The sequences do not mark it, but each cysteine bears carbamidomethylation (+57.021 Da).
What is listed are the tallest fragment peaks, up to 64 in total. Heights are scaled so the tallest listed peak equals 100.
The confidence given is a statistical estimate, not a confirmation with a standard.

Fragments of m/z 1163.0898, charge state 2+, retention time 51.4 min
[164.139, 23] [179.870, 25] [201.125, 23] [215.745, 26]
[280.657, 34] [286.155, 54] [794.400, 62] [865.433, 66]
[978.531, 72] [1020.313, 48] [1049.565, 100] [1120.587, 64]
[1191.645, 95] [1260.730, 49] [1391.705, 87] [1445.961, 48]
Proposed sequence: VWLGTFETAEAAALAYDNAALK
Confidence: 90%
Elemental formula: C107H161N25O33; Monoisotopic mass: 2324.1689 Da; Mass error: -1.6 ppm; Backbone bonds with an ion: 8 of 21; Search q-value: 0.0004; Observed mass: 2324.165 Da
Fragment ions: 286.155 (b2) | 794.400 (y7) | 865.433 (y8) | 978.531 (y9) | 1049.565 (y10) | 1120.587 (y11) | 1191.645 (y12) | 1391.705 (y14)

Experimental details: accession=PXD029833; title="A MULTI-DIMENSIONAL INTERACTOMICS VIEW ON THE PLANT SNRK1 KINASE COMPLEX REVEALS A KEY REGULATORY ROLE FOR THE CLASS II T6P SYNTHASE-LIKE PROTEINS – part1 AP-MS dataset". The sample was obtained from Arabidopsis thaliana. Proteolysis: trypsin.